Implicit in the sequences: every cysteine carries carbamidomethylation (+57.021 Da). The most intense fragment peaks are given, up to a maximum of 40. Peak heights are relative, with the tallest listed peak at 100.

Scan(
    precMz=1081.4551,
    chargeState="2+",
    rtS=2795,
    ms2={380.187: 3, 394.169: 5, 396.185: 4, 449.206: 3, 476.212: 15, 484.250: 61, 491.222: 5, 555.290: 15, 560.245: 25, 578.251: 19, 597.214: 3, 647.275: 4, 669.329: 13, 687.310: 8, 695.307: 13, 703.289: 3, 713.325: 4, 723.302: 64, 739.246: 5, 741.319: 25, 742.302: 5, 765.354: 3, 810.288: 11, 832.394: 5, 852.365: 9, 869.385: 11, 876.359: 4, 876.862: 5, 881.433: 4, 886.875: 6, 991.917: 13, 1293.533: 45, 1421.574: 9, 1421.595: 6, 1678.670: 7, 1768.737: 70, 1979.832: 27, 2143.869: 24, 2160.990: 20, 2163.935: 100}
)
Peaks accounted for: 394.169: b4; 396.185: PNPS internal; 476.212: PSYQ internal; 484.250: y4; 491.222: b5; 555.290: y5; 560.245: b6-H2O; 578.251: b6; 647.275: y11^2+; 669.329: y6; 687.310: PNPSYQ internal; 713.325: a7; 723.302: b7-H2O; 741.319: b7; 832.394: y7; 869.385: b8; 876.359: y15-NH3^2+; 876.862: y15-NH3^2+ isotope; 1293.533: y11; 1421.595: y12; 1678.670: b15; 1768.737: y15; 1979.832: y17
What it could be:
#1 [Gln->pyro-Glu]-QAPNPSYQPM[Oxidation]CGYNAPPDR: 99%
Modified residues: cyclisation to pyroglutamate on the N-terminus and oxidation on M10
Calculated mass: 2160.8993 Da
Explained intensity: 66%
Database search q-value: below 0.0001
From protein: Extracellular matrix protein 1-like (LOC113061992, A0A6P6LV18)
Residues: 143-161
Observed mass: 2160.896 Da

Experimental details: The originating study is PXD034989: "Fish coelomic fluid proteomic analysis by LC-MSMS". Digested with trypsin. The instrument in this experiment was timsTOF Pro.